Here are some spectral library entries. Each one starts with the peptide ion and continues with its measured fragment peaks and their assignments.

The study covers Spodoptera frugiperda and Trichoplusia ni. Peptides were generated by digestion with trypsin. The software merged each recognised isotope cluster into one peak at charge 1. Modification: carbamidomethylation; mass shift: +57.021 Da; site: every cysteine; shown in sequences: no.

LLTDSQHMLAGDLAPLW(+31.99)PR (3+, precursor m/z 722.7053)
110.07;92 [imm. H],
120.08;236,
129.10;112,
130.09;39,
136.08;420,
147.11;61,
175.12;86 [y1],
183.15;71 [internal PL-CO],
185.09;32,
186.12;48,
199.18;298 [a2],
200.14;43,
201.12;53,
202.09;36,
211.14;41 [internal PL],
213.09;36,
215.14;34 [internal LT],
217.13;126,
227.18;127 [b2],
228.13;33,
244.09;41 [internal AGD],
245.13;99,
255.14;39 [y2-NH3],
265.12;176,
272.17;145 [y2],
286.14;40 [internal GDL],
293.11;72,
332.23;70,
357.18;33 [internal LAGD],
359.17;107,
360.15;37,
408.14;51,
429.21;73 [internal PLW(+31.99)],
431.19;43,
473.21;295 [y3-NH3],
490.24;74 [y3],
518.29;58,
569.23;52,
603.33;92 [y4],
617.36;48,
683.35;39 [y5-NH3],
700.27;60,
700.38;999 [y5],
716.32;83,
732.39;67,
766.30;38,
771.41;192 [y6],
803.42;104,
813.35;74,
884.52;71,
926.43;86 [b8],
950.49;54,
1001.54;35,
1047.55;236,
1056.45;92,
1110.56;42 [b10],
1127.59;92 [y10],
1162.58;49,
1169.53;41,
1240.67;71 [y11],
1264.59;51 [b12-H2O],
1282.61;133 [b12],
1291.61;43,
1371.71;57 [y12]
How sure: 0.90

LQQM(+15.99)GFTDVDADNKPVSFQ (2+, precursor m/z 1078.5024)
120.08;247 [imm. F],
129.10;268,
130.05;212 [y1-NH3],
131.12;374,
147.08;766 [y1],
169.13;212 [internal PV-CO],
175.12;76,
184.11;82,
195.08;226,
197.13;210 [internal PV],
205.06;94 [internal M(+15.99)G],
207.11;88,
212.10;92,
225.12;219 [b2-NH3],
226.12;159,
240.10;82,
242.15;746 [b2],
243.15;134,
257.12;160 [internal QQ],
259.07;166,
266.15;100 [internal PVS-H2O],
276.10;264 [internal QM(+15.99)],
284.16;257 [internal PVS],
294.14;273 [y2],
316.10;322,
323.14;177,
333.12;95 [internal QM(+15.99)G],
341.14;82,
352.13;117 [internal M(+15.99)GF],
353.18;74 [b3-NH3],
370.21;451 [b3],
371.17;84,
381.18;156 [y3],
387.13;168,
394.17;75,
403.23;96,
413.22;175,
416.14;106 [internal DADN],
431.23;199 [internal PVSF],
435.17;315,
444.15;199,
463.16;210,
482.20;84,
517.25;122 [b4],
527.21;148,
546.20;150,
563.23;105,
564.21;89,
577.30;999 [y5],
617.25;72,
657.33;96 [b6-CH4SO],
679.24;93,
693.34;72,
705.40;229 [y6],
740.36;88,
819.44;305 [y7],
934.46;98 [y8],
1005.50;239 [y9],
1014.58;348,
1120.53;308 [y10],
1219.60;147 [y11],
1334.62;133 [y12],
1435.68;210 [y13],
1639.77;97 [y15]
How sure: 0.99